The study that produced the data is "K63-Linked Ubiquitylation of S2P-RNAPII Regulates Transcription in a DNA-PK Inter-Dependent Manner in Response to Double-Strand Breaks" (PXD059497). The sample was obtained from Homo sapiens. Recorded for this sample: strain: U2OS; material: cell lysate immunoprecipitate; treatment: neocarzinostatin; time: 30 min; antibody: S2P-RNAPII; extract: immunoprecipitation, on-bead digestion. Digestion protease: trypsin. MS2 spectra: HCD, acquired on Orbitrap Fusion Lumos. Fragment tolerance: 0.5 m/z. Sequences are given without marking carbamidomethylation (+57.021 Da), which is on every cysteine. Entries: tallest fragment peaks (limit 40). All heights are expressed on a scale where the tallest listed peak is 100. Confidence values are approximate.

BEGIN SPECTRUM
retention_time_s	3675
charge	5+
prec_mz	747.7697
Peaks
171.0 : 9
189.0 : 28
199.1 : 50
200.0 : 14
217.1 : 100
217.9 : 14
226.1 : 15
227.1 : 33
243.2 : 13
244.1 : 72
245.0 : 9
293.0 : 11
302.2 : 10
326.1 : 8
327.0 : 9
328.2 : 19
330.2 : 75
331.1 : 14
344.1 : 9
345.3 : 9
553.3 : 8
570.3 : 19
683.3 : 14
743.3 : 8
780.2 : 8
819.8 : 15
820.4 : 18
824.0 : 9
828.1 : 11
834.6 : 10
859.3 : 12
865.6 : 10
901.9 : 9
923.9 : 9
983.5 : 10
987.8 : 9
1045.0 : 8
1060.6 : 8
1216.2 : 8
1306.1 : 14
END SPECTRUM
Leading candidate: SEIIPETNQIYENDNKGVHDLEKDNFFSLTPK
Probability: 0.90
Modified residues: none | Calculated monoisotopic mass: 3733.8111 Da | Error: +0.3 ppm | Intensity explained: 61% | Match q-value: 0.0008 | From protein: Shugoshin 2 (SGO2, Q562F6) | Organism: Homo sapiens | Measured neutral mass: 3733.812 Da | Order not shown by the fragments: S1-E2, I4-I10, Y11-D14, N15-K16, G17-L29, P31-K32
Identified fragments: a2 189.0; b2-18 199.1; b2 217.1; y2-18 226.1; y2-17 227.1; y2 244.1; a3 302.2; y3-17 328.2; b3 330.2; y3 345.3; b14(2+) 824.0; y16(2+) 923.9; y18(2+) 1045.0; y22(2+) 1306.1